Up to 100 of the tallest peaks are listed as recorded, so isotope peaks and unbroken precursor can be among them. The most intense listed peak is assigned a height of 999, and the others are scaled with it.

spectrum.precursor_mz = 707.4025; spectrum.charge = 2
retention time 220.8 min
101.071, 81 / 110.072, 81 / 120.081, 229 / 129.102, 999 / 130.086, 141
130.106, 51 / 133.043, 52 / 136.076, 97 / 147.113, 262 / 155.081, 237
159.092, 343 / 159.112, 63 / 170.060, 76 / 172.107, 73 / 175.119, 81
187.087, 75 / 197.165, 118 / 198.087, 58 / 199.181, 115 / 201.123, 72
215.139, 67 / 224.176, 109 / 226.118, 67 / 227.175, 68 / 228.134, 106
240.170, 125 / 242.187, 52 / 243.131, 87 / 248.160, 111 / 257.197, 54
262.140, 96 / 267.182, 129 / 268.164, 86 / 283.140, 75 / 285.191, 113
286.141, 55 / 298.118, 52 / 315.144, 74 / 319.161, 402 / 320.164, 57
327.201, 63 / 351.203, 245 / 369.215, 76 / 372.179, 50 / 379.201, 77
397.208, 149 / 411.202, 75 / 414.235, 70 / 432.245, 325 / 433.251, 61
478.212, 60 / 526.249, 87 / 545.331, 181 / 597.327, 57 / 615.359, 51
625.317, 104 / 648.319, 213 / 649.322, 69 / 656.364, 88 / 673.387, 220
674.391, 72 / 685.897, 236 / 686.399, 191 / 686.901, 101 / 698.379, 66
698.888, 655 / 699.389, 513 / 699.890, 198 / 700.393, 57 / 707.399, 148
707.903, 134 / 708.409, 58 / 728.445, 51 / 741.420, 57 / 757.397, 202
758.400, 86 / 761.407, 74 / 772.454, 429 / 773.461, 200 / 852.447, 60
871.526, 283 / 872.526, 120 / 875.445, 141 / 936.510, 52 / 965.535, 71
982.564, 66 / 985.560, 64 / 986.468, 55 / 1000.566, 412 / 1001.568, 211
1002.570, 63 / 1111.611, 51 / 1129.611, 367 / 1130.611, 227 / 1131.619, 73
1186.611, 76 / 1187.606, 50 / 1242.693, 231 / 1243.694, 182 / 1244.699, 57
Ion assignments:
* 147.113 = y1 +K
* 262.140 = y2 +D
* 319.161 = y3 +G
* 432.245 = y4 +L
* 545.331 = y5 +I
* 673.387 = y6 +Q
* 772.454 = y7 +V
* 871.526 = y8 +V
* 1000.566 = y9 +E
* 1129.611 = y10 +E
* 1242.693 = y11 +L
* 172.107 = b1 +(carb)-K
* 285.191 = b2 +L
* 414.235 = b3 +E
* 741.420 = b6 +EVV
* 982.564 = b8 +QI
* 129.102 = y1-H2O
* 130.086 = y1-NH3
* 656.364 = y6-NH3
* 267.182 = b2-H2O
* 268.164 = b2-NH3
* 397.208 = b3-NH3
* 526.249 = b4-NH3
* 625.317 = b5-NH3
* 852.447 = b7-NH3
* 965.535 = b8-NH3
* 257.197 = a2
* 698.888 = p-NH3 2+
* 707.399 = p 2+
* 199.181 = internal IL-CO
* 227.175 = internal IL
* 228.134 = internal VQ
* 286.141 = internal LGD
* 327.201 = internal VVQ
* 372.179 = internal LEE
* 101.071 = Q immonium
* 130.106 = y1-H2O isotope
* 320.164 = y3 isotope
* 433.251 = y4 isotope
* 674.391 = y6 isotope
* 699.389 = p-NH3 2+ isotope
* 699.890 = p-NH3 2+ 2nd isotope
* 700.393 = p-NH3 2+ 3rd isotope
* 707.903 = p 2+ isotope
* 708.409 = p 2+ 2nd isotope
* 773.461 = y7 isotope
* 872.526 = y8 isotope
* 1001.568 = y9 isotope
* 1002.570 = y9 2nd isotope
* 1130.611 = y10 isotope
* 1131.619 = y10 2nd isotope
* 1243.694 = y11 isotope
* 1244.699 = y11 2nd isotope
Best hit: (carb)-KLEEVVQILGDK
Confidence in the match: confident, 99%
Formula: C62H108N16O21 | Theoretical neutral mass: 1412.7875 Da | Precursor error: +2.1 ppm | Matched intensity: 66% | Neutral mass: 1412.790 Da | Order not shown by the fragments: none

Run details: Taxon: Homo sapiens. The sample: material: cell line; strain: SNU119. The digest was prepared with trypsin. The experiment used HCD for fragmentation.